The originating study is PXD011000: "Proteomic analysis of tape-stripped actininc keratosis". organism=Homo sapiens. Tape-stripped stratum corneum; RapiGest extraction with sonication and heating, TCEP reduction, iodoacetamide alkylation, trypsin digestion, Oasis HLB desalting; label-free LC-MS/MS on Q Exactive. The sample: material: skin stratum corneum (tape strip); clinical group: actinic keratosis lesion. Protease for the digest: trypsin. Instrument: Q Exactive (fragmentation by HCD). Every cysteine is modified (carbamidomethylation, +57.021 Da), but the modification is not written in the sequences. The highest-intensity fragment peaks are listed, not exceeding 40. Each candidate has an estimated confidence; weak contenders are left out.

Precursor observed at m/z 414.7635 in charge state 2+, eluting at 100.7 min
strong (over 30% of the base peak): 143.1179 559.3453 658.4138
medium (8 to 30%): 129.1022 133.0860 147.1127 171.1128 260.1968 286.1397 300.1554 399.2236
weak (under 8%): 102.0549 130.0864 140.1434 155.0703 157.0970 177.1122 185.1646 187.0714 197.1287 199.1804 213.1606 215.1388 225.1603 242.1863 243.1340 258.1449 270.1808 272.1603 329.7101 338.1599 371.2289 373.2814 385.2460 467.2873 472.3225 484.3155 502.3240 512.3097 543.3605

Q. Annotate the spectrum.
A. [(147.1127, "y1"), (260.1968, "y2"), (373.2814, "y3"), (502.3240, "y4"), (559.3453, "y5"), (658.4138, "y6"), (329.7101, "y6²⁺"), (171.1128, "b2"), (270.1808, "b3"), (129.1022, "y1-H2O"), (130.0864, "y1-NH3"), (484.3155, "y4-H2O"), (143.1179, "a2"), (242.1863, "a3"), (157.0970, "int VG"), (185.1646, "int LV-CO"), (187.0714, "int GE"), (213.1606, "int LV"), (215.1388, "int EI-CO"), (243.1340, "int EI"), (286.1397, "int VGE"), (300.1554, "int GEI"), (399.2236, "int LVGE"), (102.0549, "Imm-E")]

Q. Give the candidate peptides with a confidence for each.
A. GLVGEIIK
ID confidence: good

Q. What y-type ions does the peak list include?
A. y1, y2, y3, y4, y5 and y6.

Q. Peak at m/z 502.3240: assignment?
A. Peak m/z 502.3240 -> y4: the last 4 residues (EIIK), charge 1+.

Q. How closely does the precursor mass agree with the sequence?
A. theoretical_mz=414.7631; error=+1.0 ppm.

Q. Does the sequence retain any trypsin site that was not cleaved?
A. Zero.